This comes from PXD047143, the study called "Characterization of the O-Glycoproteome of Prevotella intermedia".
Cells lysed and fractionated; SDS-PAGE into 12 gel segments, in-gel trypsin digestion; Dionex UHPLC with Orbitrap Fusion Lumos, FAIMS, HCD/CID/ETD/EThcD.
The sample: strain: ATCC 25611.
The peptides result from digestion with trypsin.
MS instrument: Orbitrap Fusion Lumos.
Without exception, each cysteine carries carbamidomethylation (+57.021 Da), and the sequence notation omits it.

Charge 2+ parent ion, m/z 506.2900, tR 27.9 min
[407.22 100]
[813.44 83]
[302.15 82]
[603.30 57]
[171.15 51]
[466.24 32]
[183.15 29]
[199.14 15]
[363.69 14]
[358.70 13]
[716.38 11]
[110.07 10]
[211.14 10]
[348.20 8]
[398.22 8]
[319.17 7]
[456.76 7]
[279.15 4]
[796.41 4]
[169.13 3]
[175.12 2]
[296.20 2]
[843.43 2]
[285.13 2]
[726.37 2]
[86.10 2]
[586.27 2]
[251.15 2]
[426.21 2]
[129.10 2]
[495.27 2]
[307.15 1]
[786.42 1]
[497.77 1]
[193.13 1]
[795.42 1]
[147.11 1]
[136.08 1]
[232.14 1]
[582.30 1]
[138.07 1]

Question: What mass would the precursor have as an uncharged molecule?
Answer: The neutral mass is 1010.565 Da, from (m/z − 1.00728) × 2.

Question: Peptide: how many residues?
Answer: 9 residues.

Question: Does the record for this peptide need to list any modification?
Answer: No, there is none to report.

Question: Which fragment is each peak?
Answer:
* 86.10 = imm L/I
* 110.07 = imm H
* 171.15 = a2
* 175.12 = y1
* 183.15 = PI-CO internal
* 199.14 = b2
* 211.14 = PI internal
* 232.14 = y2
* 251.15 = IH internal
* 285.13 = HF internal
* 296.20 = b3
* 302.15 = y5 2+
* 319.17 = y3
* 348.20 = PIH internal
* 358.70 = y6 2+
* 398.22 = y7-H2O 2+
* 407.22 = y7 2+
* 456.76 = y8 2+
* 466.24 = y4
* 495.27 = PIHF internal
* 497.77 = precursor-NH3 2+
* 582.30 = PIHFS internal
* 586.27 = y5-NH3
* 603.30 = y5
* 716.38 = y6
* 795.42 = y7-H2O
* 796.41 = y7-NH3
* 813.44 = y7

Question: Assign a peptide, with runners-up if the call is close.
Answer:
#1 VVPIHFSGR | 0.99

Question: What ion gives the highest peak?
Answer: Identity of m/z 407.22: y7 2+ - the last 7 residues (PIHFSGR), charge 2+.